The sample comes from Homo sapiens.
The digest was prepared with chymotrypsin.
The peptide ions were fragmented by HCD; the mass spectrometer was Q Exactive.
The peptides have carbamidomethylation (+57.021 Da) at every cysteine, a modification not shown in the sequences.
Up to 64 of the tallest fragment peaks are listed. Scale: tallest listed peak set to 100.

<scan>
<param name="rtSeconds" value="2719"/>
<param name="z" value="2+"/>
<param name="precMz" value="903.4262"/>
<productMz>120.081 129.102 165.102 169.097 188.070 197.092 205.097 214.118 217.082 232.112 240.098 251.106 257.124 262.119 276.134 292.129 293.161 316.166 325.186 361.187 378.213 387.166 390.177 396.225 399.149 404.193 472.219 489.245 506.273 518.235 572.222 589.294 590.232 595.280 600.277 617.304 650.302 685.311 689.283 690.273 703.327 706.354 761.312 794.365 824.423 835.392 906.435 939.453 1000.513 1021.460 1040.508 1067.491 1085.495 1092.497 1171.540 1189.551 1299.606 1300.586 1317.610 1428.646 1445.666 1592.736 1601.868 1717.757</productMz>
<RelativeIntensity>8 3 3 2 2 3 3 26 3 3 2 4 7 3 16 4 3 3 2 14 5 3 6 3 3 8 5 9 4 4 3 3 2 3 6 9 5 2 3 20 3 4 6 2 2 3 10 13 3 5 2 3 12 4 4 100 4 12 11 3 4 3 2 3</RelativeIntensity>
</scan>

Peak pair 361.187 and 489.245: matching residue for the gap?
A difference of 128.058 is observed; it matches glutamine (Q), residue mass 128.059.

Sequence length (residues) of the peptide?
Residue count: 16.

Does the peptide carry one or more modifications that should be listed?
The answer is no.

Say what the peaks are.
[(251.106, "y2"), (706.354, "y6"), (835.392, "y7"), (906.435, "y8"), (1021.460, "y9"), (1092.497, "y10"), (1189.551, "y11"), (595.280, "y11 2+"), (1317.610, "y12"), (1445.666, "y13"), (1592.736, "y14"), (214.118, "b2"), (361.187, "b3"), (489.245, "b4"), (617.304, "b5"), (1171.540, "y11-H2O"), (1299.606, "y12-H2O"), (1300.586, "y12-NH3"), (650.302, "y12-H2O 2+"), (1428.646, "y13-NH3"), (197.092, "b2-NH3"), (472.219, "b4-NH3"), (600.277, "b5-NH3"), (169.097, "internal-PA"), (217.082, "internal-DT"), (257.124, "internal-QQ"), (262.119, "internal-NF"), (276.134, "internal-FQ"), (390.177, "internal-NFQ"), (404.193, "internal-FQQ"), (518.235, "internal-NFQQ"), (120.081, "Imm-F")]

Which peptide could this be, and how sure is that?
VNFQQPADAERALDTM, high, 99%

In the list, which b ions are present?
b2, b3, b4 and b5.

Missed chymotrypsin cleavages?
n = 2; after F3 and L13.

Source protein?
Polyadenylate-binding protein 1 (PABPC1, P11940), residues 57 to 72; the same sequence is also encoded elsewhere (other genes: 1).